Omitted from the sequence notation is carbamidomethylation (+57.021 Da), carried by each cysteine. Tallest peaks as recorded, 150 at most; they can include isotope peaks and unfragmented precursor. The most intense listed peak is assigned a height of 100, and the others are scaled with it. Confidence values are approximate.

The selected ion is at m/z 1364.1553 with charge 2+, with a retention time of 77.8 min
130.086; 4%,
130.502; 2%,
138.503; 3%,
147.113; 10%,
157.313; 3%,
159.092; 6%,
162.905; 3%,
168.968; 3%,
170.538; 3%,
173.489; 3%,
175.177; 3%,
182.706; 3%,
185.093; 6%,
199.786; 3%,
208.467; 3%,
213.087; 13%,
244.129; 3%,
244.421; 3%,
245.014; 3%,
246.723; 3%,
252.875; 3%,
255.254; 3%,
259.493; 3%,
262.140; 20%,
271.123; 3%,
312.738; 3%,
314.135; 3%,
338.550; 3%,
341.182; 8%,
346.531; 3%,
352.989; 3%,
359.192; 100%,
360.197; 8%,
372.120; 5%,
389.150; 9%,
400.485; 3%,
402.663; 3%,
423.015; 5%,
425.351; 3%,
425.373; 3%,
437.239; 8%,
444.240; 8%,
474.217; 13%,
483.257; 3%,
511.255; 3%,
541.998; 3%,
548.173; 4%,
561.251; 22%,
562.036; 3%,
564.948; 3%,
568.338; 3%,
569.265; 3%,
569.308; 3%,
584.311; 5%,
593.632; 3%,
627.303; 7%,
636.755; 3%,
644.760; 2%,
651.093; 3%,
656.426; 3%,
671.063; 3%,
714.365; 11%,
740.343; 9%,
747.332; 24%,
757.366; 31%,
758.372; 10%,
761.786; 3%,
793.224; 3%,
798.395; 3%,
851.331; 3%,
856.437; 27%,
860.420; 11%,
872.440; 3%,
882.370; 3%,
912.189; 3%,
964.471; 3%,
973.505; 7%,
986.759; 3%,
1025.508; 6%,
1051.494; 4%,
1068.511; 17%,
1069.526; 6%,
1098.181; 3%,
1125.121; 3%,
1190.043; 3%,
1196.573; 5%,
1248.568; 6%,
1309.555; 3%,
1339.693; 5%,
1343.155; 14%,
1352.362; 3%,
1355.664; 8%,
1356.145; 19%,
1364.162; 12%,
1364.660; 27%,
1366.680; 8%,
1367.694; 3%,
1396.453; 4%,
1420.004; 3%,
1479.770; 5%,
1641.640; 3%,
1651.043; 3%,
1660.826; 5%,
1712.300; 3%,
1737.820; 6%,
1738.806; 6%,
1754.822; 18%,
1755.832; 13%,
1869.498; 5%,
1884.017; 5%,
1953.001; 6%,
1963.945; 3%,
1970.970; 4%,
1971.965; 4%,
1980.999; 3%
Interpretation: (+43.01)-IMRPTDVPDQGLLCDLLWSDPDK, secure, 99%
Modified residues: carbamylation on the N-terminus
Monoisotopic mass: 2726.3044 Da
Explained intensity: 64%
Backbone bonds with an ion: 16 of 22
Order not shown by the fragments: I1-R3, P4-D6, P8-D9, C14-D15
Labelled peaks: 130.086: y1-NH3; 147.113: y1; 159.092: imm(W); 185.093: internal PD-CO; 213.087: internal PD; 244.129: y2-H2O; 262.140: y2; 314.135: internal PTD; 341.182: y3-H2O; 359.192: y3; 360.197: y3 iso1; 389.150: internal LCD; 444.240: b3; 474.217: y4; 511.255: internal PDQGL; 561.251: y5; 627.303: b11^2; 740.343: b6-NH3; 747.332: y6; 757.366: b6; 758.372: b6 iso1; 856.437: b7; 860.420: y7; 973.505: y8; 1051.494: b9-NH3; 1068.511: b9; 1196.573: b10; 1248.568: y10; 1355.664: precursor-NH3^2; 1364.162: precursor^2; 1364.660: precursor^2 iso1; 1366.680: b12; 1367.694: b12 iso1; 1479.770: b13; 1737.820: b15-NH3; 1754.822: b15; 1755.832: b15 iso1; 1953.001: a17; 1963.945: b17-NH3; 1970.970: y17; 1971.965: y17 iso1; 1980.999: b17

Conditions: Organism: Homo sapiens. The sample: clinical group: histologically normal; time: adult; material: CD4+ T cells; extract: basic reversed-phase peptide fractionation; method: basic reversed-phase fractionation, LTQ Orbitrap Elite; fraction: 17. Enzymatic digestion was performed using trypsin. Fragmentation method: HCD.